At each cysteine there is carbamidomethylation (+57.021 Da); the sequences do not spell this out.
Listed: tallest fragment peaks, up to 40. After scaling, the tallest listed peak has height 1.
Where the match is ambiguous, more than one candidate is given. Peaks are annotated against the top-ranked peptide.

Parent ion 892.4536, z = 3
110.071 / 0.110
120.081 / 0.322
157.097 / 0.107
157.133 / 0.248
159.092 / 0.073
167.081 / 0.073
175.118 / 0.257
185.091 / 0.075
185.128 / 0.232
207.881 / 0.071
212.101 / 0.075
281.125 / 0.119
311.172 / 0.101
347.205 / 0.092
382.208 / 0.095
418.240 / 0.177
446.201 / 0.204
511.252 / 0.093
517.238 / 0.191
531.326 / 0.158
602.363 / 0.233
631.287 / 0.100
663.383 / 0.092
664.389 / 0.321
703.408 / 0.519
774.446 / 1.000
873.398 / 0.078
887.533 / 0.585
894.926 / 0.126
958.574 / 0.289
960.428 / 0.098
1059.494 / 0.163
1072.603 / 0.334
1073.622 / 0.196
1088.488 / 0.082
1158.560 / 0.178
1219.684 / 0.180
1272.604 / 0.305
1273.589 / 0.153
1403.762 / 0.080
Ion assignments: y1 +R (175.118), y3 +TA (347.205), y4 +A (418.240), y5 +L (531.326), y6 +A (602.363), y7 +T (703.408), y8 +A (774.446), y9 +L (887.533), y10 +A (958.574), y11 +N (1072.603), y12 +F (1219.684), y14 +PS (1403.762), b2 +AL (185.128), b9 (960.428), b10 +V (1059.494), b11 +V (1158.560), b12 +N (1272.604), b17^2 (894.926), a2 (157.133), PS-28 internal (157.097), PS-18 internal (167.081), PS internal (185.091), NP internal (212.101), VNP internal (311.172), NPSF internal (446.201), PSFNA internal (517.238), imm(H) (110.071), imm(F) (120.081)
Rank 1: ALTN[+0.9840]GFM[+15.9949]HAVVNPSFNALATALATAR, about even
Observed mass: 2674.339 Da

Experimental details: The proteins had been digested by trypsin. For these measurements the instrument was Q Exactive and fragmentation was done by HCD.